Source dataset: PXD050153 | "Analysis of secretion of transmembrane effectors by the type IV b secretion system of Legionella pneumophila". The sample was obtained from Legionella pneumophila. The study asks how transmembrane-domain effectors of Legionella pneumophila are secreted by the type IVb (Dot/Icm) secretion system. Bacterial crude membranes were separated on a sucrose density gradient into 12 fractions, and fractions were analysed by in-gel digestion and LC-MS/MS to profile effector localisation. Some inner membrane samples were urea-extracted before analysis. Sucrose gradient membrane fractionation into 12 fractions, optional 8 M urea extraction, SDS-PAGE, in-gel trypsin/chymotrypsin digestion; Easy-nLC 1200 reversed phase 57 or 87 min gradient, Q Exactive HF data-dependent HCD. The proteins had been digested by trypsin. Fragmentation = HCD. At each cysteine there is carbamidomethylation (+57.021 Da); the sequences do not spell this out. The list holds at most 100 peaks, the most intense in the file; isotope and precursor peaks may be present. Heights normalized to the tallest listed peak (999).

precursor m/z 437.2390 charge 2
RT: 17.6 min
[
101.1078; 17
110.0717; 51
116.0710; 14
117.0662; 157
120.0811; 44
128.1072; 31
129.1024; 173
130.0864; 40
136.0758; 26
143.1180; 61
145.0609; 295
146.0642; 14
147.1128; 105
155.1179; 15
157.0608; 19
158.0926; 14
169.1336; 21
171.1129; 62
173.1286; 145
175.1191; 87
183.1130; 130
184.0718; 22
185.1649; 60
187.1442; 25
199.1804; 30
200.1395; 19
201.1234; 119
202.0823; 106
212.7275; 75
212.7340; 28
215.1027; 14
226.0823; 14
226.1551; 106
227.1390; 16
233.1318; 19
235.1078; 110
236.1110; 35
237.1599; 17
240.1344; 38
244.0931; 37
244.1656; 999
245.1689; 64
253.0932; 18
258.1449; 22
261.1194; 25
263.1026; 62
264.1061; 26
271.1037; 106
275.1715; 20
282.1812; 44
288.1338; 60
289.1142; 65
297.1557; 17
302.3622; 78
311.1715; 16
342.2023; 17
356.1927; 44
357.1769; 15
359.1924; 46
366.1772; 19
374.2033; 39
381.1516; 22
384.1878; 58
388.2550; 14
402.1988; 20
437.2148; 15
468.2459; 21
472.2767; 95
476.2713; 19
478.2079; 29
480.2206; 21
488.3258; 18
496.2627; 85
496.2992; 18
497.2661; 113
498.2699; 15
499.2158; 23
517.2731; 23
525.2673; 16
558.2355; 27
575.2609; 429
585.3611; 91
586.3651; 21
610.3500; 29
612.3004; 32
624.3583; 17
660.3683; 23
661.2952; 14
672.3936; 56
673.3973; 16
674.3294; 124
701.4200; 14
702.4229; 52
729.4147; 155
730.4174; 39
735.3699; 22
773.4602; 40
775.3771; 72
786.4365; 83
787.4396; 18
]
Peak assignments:
y1+ +K 147.11
y2+ +P 244.17
y3+ +D 359.19
y4+ +L 472.28
y5+ +I 585.36
y6+ +S 672.39
y7+ +G 729.41
y8+ +G 786.44
b2+ +SG 145.06
b3+ +G 202.08
b4+ +S 289.11
b5+ +I 402.20
y1-H2O+ 129.10
y1-NH3+ 130.09
y2-H2O+ 226.16
y2-NH3+ 227.14
b3-H2O+ 184.07
b4-H2O+ 271.10
b5-H2O+ 384.19
b7-H2O+ 612.30
a2+ 117.07
a4+ 261.12
a5+ 374.20
internal-SI-CO 173.13
internal-SI-H2O 183.11
internal-SI 201.12
internal-GSI-H2O 240.13
internal-GSI 258.14
internal-ILD 342.20
imm K 101.11
b2+ 13C 146.06
y2+ 13C 245.17
y5+ 13C 586.37
y6+ 13C 673.40
y7+ 13C 730.42
y8+ 13C 787.44
Candidate peptides:
1. SGGSILDPK (confident, 99%)
Mods: none
Elemental formula: C37H64N10O14
Calculated mass: 872.4603 Da
Precursor mass error: +3.5 ppm
Intensity explained: 57%
Bonds covered: 8 of 8
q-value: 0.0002
Precursor neutral mass: 872.463 Da
Termini: one end was not made by the enzyme
Order not fixed by the main ion series: none